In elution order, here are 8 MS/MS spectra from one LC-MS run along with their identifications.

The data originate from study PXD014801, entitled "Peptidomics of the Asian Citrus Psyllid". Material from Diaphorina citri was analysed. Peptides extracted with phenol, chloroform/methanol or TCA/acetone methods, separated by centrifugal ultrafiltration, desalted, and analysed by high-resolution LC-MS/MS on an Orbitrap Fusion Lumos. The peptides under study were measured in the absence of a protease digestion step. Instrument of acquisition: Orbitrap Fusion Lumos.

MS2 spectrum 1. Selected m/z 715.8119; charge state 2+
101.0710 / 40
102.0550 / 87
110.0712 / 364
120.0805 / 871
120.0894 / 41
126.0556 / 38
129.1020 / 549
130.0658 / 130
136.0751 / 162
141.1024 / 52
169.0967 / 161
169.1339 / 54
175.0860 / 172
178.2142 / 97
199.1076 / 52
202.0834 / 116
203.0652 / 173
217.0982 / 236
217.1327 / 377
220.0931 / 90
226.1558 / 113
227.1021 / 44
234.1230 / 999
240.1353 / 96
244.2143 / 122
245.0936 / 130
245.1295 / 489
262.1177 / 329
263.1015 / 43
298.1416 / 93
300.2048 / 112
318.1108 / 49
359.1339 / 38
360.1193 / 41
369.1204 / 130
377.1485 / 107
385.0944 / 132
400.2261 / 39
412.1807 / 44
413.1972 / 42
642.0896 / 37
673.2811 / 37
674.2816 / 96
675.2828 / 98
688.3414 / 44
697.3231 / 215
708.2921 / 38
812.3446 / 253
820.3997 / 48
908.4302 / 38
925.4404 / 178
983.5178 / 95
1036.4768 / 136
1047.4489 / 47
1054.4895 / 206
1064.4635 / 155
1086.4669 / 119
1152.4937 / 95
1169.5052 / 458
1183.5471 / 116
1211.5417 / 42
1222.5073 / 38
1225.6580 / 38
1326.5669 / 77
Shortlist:
1) NFDEIDRSSFNS, probability 0.99
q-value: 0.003
Assigned peaks:
101.0710 / 40 (unassigned)
102.0550 / 87 (imm. E)
110.0712 / 364 (unassigned)
120.0805 / 871 (imm. F)
120.0894 / 41 (unassigned)
126.0556 / 38 (unassigned)
129.1020 / 549 (unassigned)
130.0658 / 130 (unassigned)
136.0751 / 162 (unassigned)
141.1024 / 52 (unassigned)
169.0967 / 161 (unassigned)
169.1339 / 54 (unassigned)
175.0860 / 172 (unassigned)
178.2142 / 97 (unassigned)
199.1076 / 52 (unassigned)
202.0834 / 116 (y2-H2O)
203.0652 / 173 (y2-NH3)
217.0982 / 236 (unassigned)
217.1327 / 377 (unassigned)
220.0931 / 90 (y2)
226.1558 / 113 (unassigned)
227.1021 / 44 (unassigned)
234.1230 / 999 (a2)
240.1353 / 96 (unassigned)
244.2143 / 122 (unassigned)
245.0936 / 130 (b2-NH3)
245.1295 / 489 (unassigned)
262.1177 / 329 (b2)
263.1015 / 43 (int(FD))
298.1416 / 93 (unassigned)
300.2048 / 112 (unassigned)
318.1108 / 49 (unassigned)
359.1339 / 38 (b3-H2O)
360.1193 / 41 (b3-NH3)
369.1204 / 130 (unassigned)
377.1485 / 107 (b3)
385.0944 / 132 (unassigned)
400.2261 / 39 (unassigned)
412.1807 / 44 (unassigned)
413.1972 / 42 (unassigned)
642.0896 / 37 (unassigned)
673.2811 / 37 (unassigned)
674.2816 / 96 (unassigned)
675.2828 / 98 (unassigned)
688.3414 / 44 (unassigned)
697.3231 / 215 (y6)
708.2921 / 38 (unassigned)
812.3446 / 253 (y7)
820.3997 / 48 (unassigned)
908.4302 / 38 (unassigned)
925.4404 / 178 (y8)
983.5178 / 95 (unassigned)
1036.4768 / 136 (y9-H2O)
1047.4489 / 47 (b9-NH3)
1054.4895 / 206 (y9)
1064.4635 / 155 (b9)
1086.4669 / 119 (unassigned)
1152.4937 / 95 (y10-NH3)
1169.5052 / 458 (y10)
1183.5471 / 116 (unassigned)
1211.5417 / 42 (b10)
1222.5073 / 38 (unassigned)
1225.6580 / 38 (unassigned)
1326.5669 / 77 (unassigned)

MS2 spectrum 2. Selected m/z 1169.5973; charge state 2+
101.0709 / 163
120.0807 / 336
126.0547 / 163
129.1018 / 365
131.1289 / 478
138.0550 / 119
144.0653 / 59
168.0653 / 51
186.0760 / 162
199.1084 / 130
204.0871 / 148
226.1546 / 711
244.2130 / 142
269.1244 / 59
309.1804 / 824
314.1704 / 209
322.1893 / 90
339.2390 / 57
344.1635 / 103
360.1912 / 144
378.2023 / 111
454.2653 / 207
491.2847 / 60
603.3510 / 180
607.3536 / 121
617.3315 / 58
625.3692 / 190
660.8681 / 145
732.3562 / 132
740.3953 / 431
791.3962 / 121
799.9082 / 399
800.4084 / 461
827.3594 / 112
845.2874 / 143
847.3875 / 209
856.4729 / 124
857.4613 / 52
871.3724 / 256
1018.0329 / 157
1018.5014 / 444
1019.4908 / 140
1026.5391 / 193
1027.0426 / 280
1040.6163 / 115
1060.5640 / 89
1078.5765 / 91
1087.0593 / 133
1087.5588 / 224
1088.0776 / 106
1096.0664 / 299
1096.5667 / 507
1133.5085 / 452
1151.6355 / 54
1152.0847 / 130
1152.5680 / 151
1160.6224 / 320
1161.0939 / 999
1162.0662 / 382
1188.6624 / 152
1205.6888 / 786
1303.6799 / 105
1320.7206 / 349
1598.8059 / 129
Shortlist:
1) ASQPKIDYDDKGFPLGQRRF, probability 0.90
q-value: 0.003
Taxon: Diaphorina citri
Assigned peaks:
101.0709 / 163 (imm. Q)
120.0807 / 336 (imm. F)
126.0547 / 163 (unassigned)
129.1018 / 365 (unassigned)
131.1289 / 478 (unassigned)
138.0550 / 119 (unassigned)
144.0653 / 59 (unassigned)
168.0653 / 51 (unassigned)
186.0760 / 162 (unassigned)
199.1084 / 130 (unassigned)
204.0871 / 148 (unassigned)
226.1546 / 711 (int(PK))
244.2130 / 142 (unassigned)
269.1244 / 59 (b3-H2O)
309.1804 / 824 (unassigned)
314.1704 / 209 (unassigned)
322.1893 / 90 (y2)
339.2390 / 57 (int(PKI))
344.1635 / 103 (unassigned)
360.1912 / 144 (unassigned)
378.2023 / 111 (unassigned)
454.2653 / 207 (int(PKID))
491.2847 / 60 (unassigned)
603.3510 / 180 (y10 2+)
607.3536 / 121 (b6-H2O)
617.3315 / 58 (int(PKIDY))
625.3692 / 190 (b6)
660.8681 / 145 (y11 2+)
732.3562 / 132 (int(PKIDYD))
740.3953 / 431 (b7)
791.3962 / 121 (y13-NH3 2+)
799.9082 / 399 (y13 2+)
800.4084 / 461 (y13 2+ M+1)
827.3594 / 112 (unassigned)
845.2874 / 143 (unassigned)
847.3875 / 209 (unassigned)
856.4729 / 124 (y7-NH3)
857.4613 / 52 (unassigned)
871.3724 / 256 (unassigned)
1018.0329 / 157 (y17-NH3 2+)
1018.5014 / 444 (b9)
1019.4908 / 140 (unassigned)
1026.5391 / 193 (y17 2+)
1027.0426 / 280 (y17 2+ M+1)
1040.6163 / 115 (unassigned)
1060.5640 / 89 (y9-NH3)
1078.5765 / 91 (unassigned)
1087.0593 / 133 (b19 2+)
1087.5588 / 224 (b19 2+ M+1)
1088.0776 / 106 (unassigned)
1096.0664 / 299 (unassigned)
1096.5667 / 507 (unassigned)
1133.5085 / 452 (b10)
1151.6355 / 54 (unassigned)
1152.0847 / 130 (unassigned)
1152.5680 / 151 (unassigned)
1160.6224 / 320 (unassigned)
1161.0939 / 999 (precursor-NH3 2+)
1162.0662 / 382 (unassigned)
1188.6624 / 152 (y10-NH3)
1205.6888 / 786 (y10)
1303.6799 / 105 (y11-NH3)
1320.7206 / 349 (y11)
1598.8059 / 129 (y13)

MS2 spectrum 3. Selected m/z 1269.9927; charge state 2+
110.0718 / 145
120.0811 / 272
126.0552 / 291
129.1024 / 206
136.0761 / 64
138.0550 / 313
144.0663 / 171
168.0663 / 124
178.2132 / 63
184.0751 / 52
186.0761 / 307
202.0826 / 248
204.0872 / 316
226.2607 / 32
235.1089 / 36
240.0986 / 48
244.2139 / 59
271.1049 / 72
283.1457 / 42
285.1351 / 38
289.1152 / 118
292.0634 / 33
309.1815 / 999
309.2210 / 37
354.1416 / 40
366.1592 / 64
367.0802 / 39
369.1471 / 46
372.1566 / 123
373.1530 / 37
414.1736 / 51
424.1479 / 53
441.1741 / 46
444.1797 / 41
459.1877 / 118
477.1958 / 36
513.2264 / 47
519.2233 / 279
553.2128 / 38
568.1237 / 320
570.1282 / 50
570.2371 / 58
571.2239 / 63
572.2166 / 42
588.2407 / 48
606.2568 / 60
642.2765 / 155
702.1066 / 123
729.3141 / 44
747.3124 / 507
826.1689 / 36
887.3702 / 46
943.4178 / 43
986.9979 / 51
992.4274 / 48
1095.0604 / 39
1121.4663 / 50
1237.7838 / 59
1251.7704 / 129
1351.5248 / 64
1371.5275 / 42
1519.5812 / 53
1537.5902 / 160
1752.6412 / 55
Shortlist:
1) SNSTSFYSQGEDDESGTPMHFES, probability 0.90
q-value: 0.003
Taxon: Diaphorina citri
Assigned peaks:
110.0718 / 145 (imm. H)
120.0811 / 272 (imm. F)
126.0552 / 291 (unassigned)
129.1024 / 206 (unassigned)
136.0761 / 64 (imm. Y)
138.0550 / 313 (unassigned)
144.0663 / 171 (unassigned)
168.0663 / 124 (unassigned)
178.2132 / 63 (unassigned)
184.0751 / 52 (b2-H2O)
186.0761 / 307 (unassigned)
202.0826 / 248 (b2)
204.0872 / 316 (unassigned)
226.2607 / 32 (unassigned)
235.1089 / 36 (unassigned)
240.0986 / 48 (unassigned)
244.2139 / 59 (unassigned)
271.1049 / 72 (b3-H2O)
283.1457 / 42 (unassigned)
285.1351 / 38 (unassigned)
289.1152 / 118 (b3)
292.0634 / 33 (unassigned)
309.1815 / 999 (unassigned)
309.2210 / 37 (unassigned)
354.1416 / 40 (unassigned)
366.1592 / 64 (int(PMH))
367.0802 / 39 (unassigned)
369.1471 / 46 (unassigned)
372.1566 / 123 (b4-H2O)
373.1530 / 37 (unassigned)
414.1736 / 51 (unassigned)
424.1479 / 53 (unassigned)
441.1741 / 46 (unassigned)
444.1797 / 41 (unassigned)
459.1877 / 118 (b5-H2O)
477.1958 / 36 (b5)
513.2264 / 47 (unassigned)
519.2233 / 279 (y4)
553.2128 / 38 (unassigned)
568.1237 / 320 (unassigned)
570.1282 / 50 (unassigned)
570.2371 / 58 (unassigned)
571.2239 / 63 (unassigned)
572.2166 / 42 (unassigned)
588.2407 / 48 (unassigned)
606.2568 / 60 (b6-H2O)
642.2765 / 155 (int(PMHFE))
702.1066 / 123 (unassigned)
729.3141 / 44 (y6-H2O)
747.3124 / 507 (y6)
826.1689 / 36 (unassigned)
887.3702 / 46 (y8-H2O)
943.4178 / 43 (unassigned)
986.9979 / 51 (unassigned)
992.4274 / 48 (y9)
1095.0604 / 39 (unassigned)
1121.4663 / 50 (y10)
1237.7838 / 59 (unassigned)
1251.7704 / 129 (unassigned)
1351.5248 / 64 (y12)
1371.5275 / 42 (unassigned)
1519.5812 / 53 (y14-H2O)
1537.5902 / 160 (y14)
1752.6412 / 55 (y16)

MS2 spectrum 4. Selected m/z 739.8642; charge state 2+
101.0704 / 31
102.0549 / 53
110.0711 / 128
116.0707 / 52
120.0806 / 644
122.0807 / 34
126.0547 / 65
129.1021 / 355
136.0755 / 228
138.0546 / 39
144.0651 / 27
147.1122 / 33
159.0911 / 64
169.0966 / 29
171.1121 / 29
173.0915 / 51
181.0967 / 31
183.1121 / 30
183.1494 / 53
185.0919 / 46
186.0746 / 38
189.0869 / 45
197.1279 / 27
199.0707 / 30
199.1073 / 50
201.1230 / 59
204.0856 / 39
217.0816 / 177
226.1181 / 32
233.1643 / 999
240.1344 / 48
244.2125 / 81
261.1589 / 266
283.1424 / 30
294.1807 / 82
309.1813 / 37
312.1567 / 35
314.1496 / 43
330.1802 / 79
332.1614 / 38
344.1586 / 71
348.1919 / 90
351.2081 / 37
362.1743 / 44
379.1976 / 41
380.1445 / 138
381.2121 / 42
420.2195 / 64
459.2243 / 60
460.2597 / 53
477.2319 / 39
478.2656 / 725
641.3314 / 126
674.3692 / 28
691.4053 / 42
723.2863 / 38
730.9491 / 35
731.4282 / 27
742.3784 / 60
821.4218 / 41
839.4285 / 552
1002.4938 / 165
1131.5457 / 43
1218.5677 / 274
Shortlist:
1) FISEYPTYPSFK, probability 0.99
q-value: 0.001
Taxon: Diaphorina citri
Assigned peaks:
101.0704 / 31 (unassigned)
102.0549 / 53 (imm. E)
110.0711 / 128 (unassigned)
116.0707 / 52 (unassigned)
120.0806 / 644 (imm. F)
122.0807 / 34 (unassigned)
126.0547 / 65 (unassigned)
129.1021 / 355 (y1-H2O)
136.0755 / 228 (imm. Y)
138.0546 / 39 (unassigned)
144.0651 / 27 (unassigned)
147.1122 / 33 (y1)
159.0911 / 64 (unassigned)
169.0966 / 29 (unassigned)
171.1121 / 29 (int(PT-CO))
173.0915 / 51 (unassigned)
181.0967 / 31 (int(PT-H2O))
183.1121 / 30 (int(IS-H2O))
183.1494 / 53 (unassigned)
185.0919 / 46 (int(PS))
186.0746 / 38 (unassigned)
189.0869 / 45 (int(SE-CO))
197.1279 / 27 (unassigned)
199.0707 / 30 (int(SE-H2O))
199.1073 / 50 (int(PT))
201.1230 / 59 (int(IS))
204.0856 / 39 (unassigned)
217.0816 / 177 (int(SE))
226.1181 / 32 (unassigned)
233.1643 / 999 (a2)
240.1344 / 48 (unassigned)
244.2125 / 81 (unassigned)
261.1589 / 266 (b2)
283.1424 / 30 (unassigned)
294.1807 / 82 (y2)
309.1813 / 37 (unassigned)
312.1567 / 35 (unassigned)
314.1496 / 43 (int(PSF-H2O))
330.1802 / 79 (b3-H2O)
332.1614 / 38 (int(PSF))
344.1586 / 71 (unassigned)
348.1919 / 90 (b3)
351.2081 / 37 (unassigned)
362.1743 / 44 (unassigned)
379.1976 / 41 (unassigned)
380.1445 / 138 (int(SEY))
381.2121 / 42 (y3)
420.2195 / 64 (y7 2+)
459.2243 / 60 (b4-H2O)
460.2597 / 53 (y4-H2O)
477.2319 / 39 (b4)
478.2656 / 725 (y4)
641.3314 / 126 (y5)
674.3692 / 28 (unassigned)
691.4053 / 42 (unassigned)
723.2863 / 38 (unassigned)
730.9491 / 35 (unassigned)
731.4282 / 27 (unassigned)
742.3784 / 60 (y6)
821.4218 / 41 (y7-H2O)
839.4285 / 552 (y7)
1002.4938 / 165 (y8)
1131.5457 / 43 (y9)
1218.5677 / 274 (y10)

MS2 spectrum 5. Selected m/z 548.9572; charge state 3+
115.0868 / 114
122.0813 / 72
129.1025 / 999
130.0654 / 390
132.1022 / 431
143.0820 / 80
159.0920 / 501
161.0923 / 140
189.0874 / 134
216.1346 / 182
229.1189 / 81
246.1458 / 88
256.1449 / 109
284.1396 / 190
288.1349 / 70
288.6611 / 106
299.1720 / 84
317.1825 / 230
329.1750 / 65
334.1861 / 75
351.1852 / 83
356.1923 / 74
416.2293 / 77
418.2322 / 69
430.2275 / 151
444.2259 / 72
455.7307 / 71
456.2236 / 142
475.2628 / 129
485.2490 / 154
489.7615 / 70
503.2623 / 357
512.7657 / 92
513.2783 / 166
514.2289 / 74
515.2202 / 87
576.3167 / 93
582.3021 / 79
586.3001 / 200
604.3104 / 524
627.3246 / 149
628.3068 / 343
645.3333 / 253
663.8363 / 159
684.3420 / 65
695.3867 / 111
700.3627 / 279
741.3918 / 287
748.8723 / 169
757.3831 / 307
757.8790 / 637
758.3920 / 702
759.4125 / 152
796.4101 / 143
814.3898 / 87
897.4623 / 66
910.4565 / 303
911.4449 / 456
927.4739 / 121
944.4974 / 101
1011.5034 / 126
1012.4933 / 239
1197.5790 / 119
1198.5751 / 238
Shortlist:
1) TSKWTPWLRNENI, probability 0.99
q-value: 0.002
Assigned peaks:
115.0868 / 114 (unassigned)
122.0813 / 72 (unassigned)
129.1025 / 999 (unassigned)
130.0654 / 390 (unassigned)
132.1022 / 431 (y1)
143.0820 / 80 (unassigned)
159.0920 / 501 (unassigned)
161.0923 / 140 (a2)
189.0874 / 134 (b2)
216.1346 / 182 (int(SK))
229.1189 / 81 (y2-NH3)
246.1458 / 88 (y2)
256.1449 / 109 (int(PW-CO))
284.1396 / 190 (int(PW))
288.1349 / 70 (int(WT))
288.6611 / 106 (unassigned)
299.1720 / 84 (b3-H2O)
317.1825 / 230 (b3)
329.1750 / 65 (unassigned)
334.1861 / 75 (unassigned)
351.1852 / 83 (b6 2+)
356.1923 / 74 (unassigned)
416.2293 / 77 (int(KWT))
418.2322 / 69 (unassigned)
430.2275 / 151 (unassigned)
444.2259 / 72 (b7 2+)
455.7307 / 71 (unassigned)
456.2236 / 142 (unassigned)
475.2628 / 129 (unassigned)
485.2490 / 154 (b4-H2O)
489.7615 / 70 (unassigned)
503.2623 / 357 (b4)
512.7657 / 92 (y8-NH3 2+)
513.2783 / 166 (int(LRNE))
514.2289 / 74 (unassigned)
515.2202 / 87 (unassigned)
576.3167 / 93 (a5)
582.3021 / 79 (unassigned)
586.3001 / 200 (b5-H2O)
604.3104 / 524 (b5)
627.3246 / 149 (y5-H2O)
628.3068 / 343 (y5-NH3)
645.3333 / 253 (y5)
663.8363 / 159 (unassigned)
684.3420 / 65 (b6-NH3)
695.3867 / 111 (unassigned)
700.3627 / 279 (b11 2+)
741.3918 / 287 (y6-NH3)
748.8723 / 169 (b12-NH3 2+)
757.3831 / 307 (b12 2+)
757.8790 / 637 (unassigned)
758.3920 / 702 (unassigned)
759.4125 / 152 (unassigned)
796.4101 / 143 (int(PWLRNE))
814.3898 / 87 (unassigned)
897.4623 / 66 (unassigned)
910.4565 / 303 (unassigned)
911.4449 / 456 (unassigned)
927.4739 / 121 (y7-NH3)
944.4974 / 101 (y7)
1011.5034 / 126 (unassigned)
1012.4933 / 239 (unassigned)
1197.5790 / 119 (unassigned)
1198.5751 / 238 (unassigned)

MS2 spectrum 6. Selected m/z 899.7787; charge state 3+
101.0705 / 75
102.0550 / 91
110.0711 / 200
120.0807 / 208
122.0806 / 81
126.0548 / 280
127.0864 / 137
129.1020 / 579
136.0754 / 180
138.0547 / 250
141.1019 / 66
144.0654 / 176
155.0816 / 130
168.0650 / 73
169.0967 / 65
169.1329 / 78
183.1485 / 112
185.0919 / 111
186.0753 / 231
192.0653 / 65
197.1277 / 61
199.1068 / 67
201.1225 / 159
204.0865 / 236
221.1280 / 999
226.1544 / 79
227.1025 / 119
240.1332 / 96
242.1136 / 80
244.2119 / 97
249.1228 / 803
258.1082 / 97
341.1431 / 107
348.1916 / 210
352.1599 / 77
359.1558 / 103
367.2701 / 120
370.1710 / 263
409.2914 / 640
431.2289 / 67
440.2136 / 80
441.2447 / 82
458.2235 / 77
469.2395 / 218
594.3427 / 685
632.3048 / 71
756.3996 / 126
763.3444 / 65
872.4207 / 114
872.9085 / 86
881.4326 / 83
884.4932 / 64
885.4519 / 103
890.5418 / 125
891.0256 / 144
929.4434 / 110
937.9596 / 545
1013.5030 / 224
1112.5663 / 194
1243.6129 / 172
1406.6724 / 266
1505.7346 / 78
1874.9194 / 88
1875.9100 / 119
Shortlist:
1) TFVTTSSVPGSQVYMVQETRTHEI, probability 0.90
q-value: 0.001
Taxon: Diaphorina citri
Assigned peaks:
101.0705 / 75 (imm. Q)
102.0550 / 91 (imm. E)
110.0711 / 200 (imm. H)
120.0807 / 208 (imm. F)
122.0806 / 81 (unassigned)
126.0548 / 280 (unassigned)
127.0864 / 137 (unassigned)
129.1020 / 579 (unassigned)
136.0754 / 180 (imm. Y)
138.0547 / 250 (unassigned)
141.1019 / 66 (unassigned)
144.0654 / 176 (unassigned)
155.0816 / 130 (unassigned)
168.0650 / 73 (unassigned)
169.0967 / 65 (unassigned)
169.1329 / 78 (unassigned)
183.1485 / 112 (unassigned)
185.0919 / 111 (unassigned)
186.0753 / 231 (unassigned)
192.0653 / 65 (unassigned)
197.1277 / 61 (unassigned)
199.1068 / 67 (unassigned)
201.1225 / 159 (unassigned)
204.0865 / 236 (unassigned)
221.1280 / 999 (a2)
226.1544 / 79 (unassigned)
227.1025 / 119 (unassigned)
240.1332 / 96 (unassigned)
242.1136 / 80 (int(PGS))
244.2119 / 97 (unassigned)
249.1228 / 803 (b2)
258.1082 / 97 (unassigned)
341.1431 / 107 (int(QET-H2O))
348.1916 / 210 (b3)
352.1599 / 77 (unassigned)
359.1558 / 103 (int(QET))
367.2701 / 120 (unassigned)
370.1710 / 263 (int(PGSQ))
409.2914 / 640 (unassigned)
431.2289 / 67 (b4-H2O)
440.2136 / 80 (unassigned)
441.2447 / 82 (unassigned)
458.2235 / 77 (int(VQET))
469.2395 / 218 (int(PGSQV))
594.3427 / 685 (unassigned)
632.3048 / 71 (int(PGSQVY))
756.3996 / 126 (y6)
763.3444 / 65 (unassigned)
872.4207 / 114 (unassigned)
872.9085 / 86 (unassigned)
881.4326 / 83 (unassigned)
884.4932 / 64 (unassigned)
885.4519 / 103 (y7)
890.5418 / 125 (unassigned)
891.0256 / 144 (unassigned)
929.4434 / 110 (y16-NH3 2+)
937.9596 / 545 (y16 2+)
1013.5030 / 224 (y8)
1112.5663 / 194 (y9)
1243.6129 / 172 (y10)
1406.6724 / 266 (y11)
1505.7346 / 78 (y12)
1874.9194 / 88 (y16)
1875.9100 / 119 (y16 M+1)

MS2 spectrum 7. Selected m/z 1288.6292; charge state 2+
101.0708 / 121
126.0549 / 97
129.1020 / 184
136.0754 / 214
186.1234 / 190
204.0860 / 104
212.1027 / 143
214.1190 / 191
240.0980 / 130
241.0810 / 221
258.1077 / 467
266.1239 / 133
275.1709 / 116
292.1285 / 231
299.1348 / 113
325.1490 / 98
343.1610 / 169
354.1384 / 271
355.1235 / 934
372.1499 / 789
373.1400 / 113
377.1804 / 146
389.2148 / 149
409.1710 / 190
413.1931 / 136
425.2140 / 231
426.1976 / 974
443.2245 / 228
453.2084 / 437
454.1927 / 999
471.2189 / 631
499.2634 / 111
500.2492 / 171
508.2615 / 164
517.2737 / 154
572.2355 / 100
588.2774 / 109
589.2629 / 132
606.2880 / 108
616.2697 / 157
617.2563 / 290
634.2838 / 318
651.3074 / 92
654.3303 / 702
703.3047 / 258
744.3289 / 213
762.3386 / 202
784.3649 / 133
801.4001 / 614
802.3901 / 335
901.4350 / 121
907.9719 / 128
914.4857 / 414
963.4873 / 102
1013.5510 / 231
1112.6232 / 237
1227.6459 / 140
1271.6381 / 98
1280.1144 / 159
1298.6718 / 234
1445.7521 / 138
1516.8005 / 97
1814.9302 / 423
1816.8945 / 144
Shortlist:
1) QENVYQPNSAFADVVIFHQNKQ, probability 0.99
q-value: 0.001
Assigned peaks:
101.0708 / 121 (a1)
126.0549 / 97 (unassigned)
129.1020 / 184 (unassigned)
136.0754 / 214 (imm. Y)
186.1234 / 190 (int(NV-CO))
204.0860 / 104 (unassigned)
212.1027 / 143 (int(PN))
214.1190 / 191 (int(NV))
240.0980 / 130 (b2-H2O)
241.0810 / 221 (b2-NH3)
258.1077 / 467 (b2)
266.1239 / 133 (int(HQ))
275.1709 / 116 (y2)
292.1285 / 231 (int(YQ))
299.1348 / 113 (int(PNS))
325.1490 / 98 (int(ENV-H2O))
343.1610 / 169 (int(ENV))
354.1384 / 271 (b3-H2O)
355.1235 / 934 (b3-NH3)
372.1499 / 789 (b3)
373.1400 / 113 (unassigned)
377.1804 / 146 (int(NVY))
389.2148 / 149 (y3)
409.1710 / 190 (unassigned)
413.1931 / 136 (int(FHQ))
425.2140 / 231 (unassigned)
426.1976 / 974 (unassigned)
443.2245 / 228 (a4)
453.2084 / 437 (b4-H2O)
454.1927 / 999 (b4-NH3)
471.2189 / 631 (b4)
499.2634 / 111 (y4-H2O)
500.2492 / 171 (y4-NH3)
508.2615 / 164 (int(HQNK))
517.2737 / 154 (y4)
572.2355 / 100 (unassigned)
588.2774 / 109 (int(PNSAFA))
589.2629 / 132 (unassigned)
606.2880 / 108 (a5)
616.2697 / 157 (b5-H2O)
617.2563 / 290 (b5-NH3)
634.2838 / 318 (b5)
651.3074 / 92 (unassigned)
654.3303 / 702 (y5)
703.3047 / 258 (unassigned)
744.3289 / 213 (b6-H2O)
762.3386 / 202 (b6)
784.3649 / 133 (y6-NH3)
801.4001 / 614 (y6)
802.3901 / 335 (unassigned)
901.4350 / 121 (unassigned)
907.9719 / 128 (y16 2+)
914.4857 / 414 (y7)
963.4873 / 102 (y17-NH3 2+)
1013.5510 / 231 (y8)
1112.6232 / 237 (y9)
1227.6459 / 140 (y10)
1271.6381 / 98 (unassigned)
1280.1144 / 159 (precursor-NH3 2+)
1298.6718 / 234 (y11)
1445.7521 / 138 (y12)
1516.8005 / 97 (y13)
1814.9302 / 423 (y16)
1816.8945 / 144 (unassigned)

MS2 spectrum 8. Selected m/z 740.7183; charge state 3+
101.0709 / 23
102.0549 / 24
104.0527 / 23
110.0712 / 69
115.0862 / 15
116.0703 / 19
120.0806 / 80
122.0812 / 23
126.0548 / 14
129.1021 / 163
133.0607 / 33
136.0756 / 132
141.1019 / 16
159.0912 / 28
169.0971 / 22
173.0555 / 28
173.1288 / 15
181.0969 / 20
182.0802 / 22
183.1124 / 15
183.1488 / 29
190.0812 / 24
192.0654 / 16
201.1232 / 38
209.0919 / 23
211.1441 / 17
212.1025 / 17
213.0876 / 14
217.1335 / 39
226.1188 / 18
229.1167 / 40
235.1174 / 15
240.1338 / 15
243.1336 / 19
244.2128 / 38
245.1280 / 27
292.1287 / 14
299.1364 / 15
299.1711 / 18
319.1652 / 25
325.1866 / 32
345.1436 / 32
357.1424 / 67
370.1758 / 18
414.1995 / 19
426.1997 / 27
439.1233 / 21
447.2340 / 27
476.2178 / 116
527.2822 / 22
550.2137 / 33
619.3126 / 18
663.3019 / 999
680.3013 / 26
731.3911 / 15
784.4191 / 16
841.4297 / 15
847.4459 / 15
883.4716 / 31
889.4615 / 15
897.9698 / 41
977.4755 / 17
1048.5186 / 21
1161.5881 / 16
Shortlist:
1) IDLNAIKDPMGSSKPINPFY, probability 0.85
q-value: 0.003
Taxon: Diaphorina citri
Assigned peaks:
101.0709 / 23 (unassigned)
102.0549 / 24 (unassigned)
104.0527 / 23 (imm. M)
110.0712 / 69 (unassigned)
115.0862 / 15 (unassigned)
116.0703 / 19 (unassigned)
120.0806 / 80 (imm. F)
122.0812 / 23 (unassigned)
126.0548 / 14 (unassigned)
129.1021 / 163 (unassigned)
133.0607 / 33 (unassigned)
136.0756 / 132 (imm. Y)
141.1019 / 16 (unassigned)
159.0912 / 28 (unassigned)
169.0971 / 22 (unassigned)
173.0555 / 28 (unassigned)
173.1288 / 15 (unassigned)
181.0969 / 20 (unassigned)
182.0802 / 22 (y1)
183.1124 / 15 (unassigned)
183.1488 / 29 (unassigned)
190.0812 / 24 (unassigned)
192.0654 / 16 (unassigned)
201.1232 / 38 (a2)
209.0919 / 23 (unassigned)
211.1441 / 17 (unassigned)
212.1025 / 17 (unassigned)
213.0876 / 14 (unassigned)
217.1335 / 39 (unassigned)
226.1188 / 18 (unassigned)
229.1167 / 40 (b2)
235.1174 / 15 (unassigned)
240.1338 / 15 (unassigned)
243.1336 / 19 (unassigned)
244.2128 / 38 (unassigned)
245.1280 / 27 (unassigned)
292.1287 / 14 (unassigned)
299.1364 / 15 (unassigned)
299.1711 / 18 (unassigned)
319.1652 / 25 (unassigned)
325.1866 / 32 (unassigned)
345.1436 / 32 (unassigned)
357.1424 / 67 (unassigned)
370.1758 / 18 (unassigned)
414.1995 / 19 (unassigned)
426.1997 / 27 (y3)
439.1233 / 21 (unassigned)
447.2340 / 27 (unassigned)
476.2178 / 116 (unassigned)
527.2822 / 22 (b5)
550.2137 / 33 (unassigned)
619.3126 / 18 (b12-H2O 2+)
663.3019 / 999 (unassigned)
680.3013 / 26 (unassigned)
731.3911 / 15 (unassigned)
784.4191 / 16 (b15 2+)
841.4297 / 15 (unassigned)
847.4459 / 15 (y15 2+)
883.4716 / 31 (b8)
889.4615 / 15 (b17-NH3 2+)
897.9698 / 41 (b17 2+)
977.4755 / 17 (unassigned)
1048.5186 / 21 (unassigned)
1161.5881 / 16 (unassigned)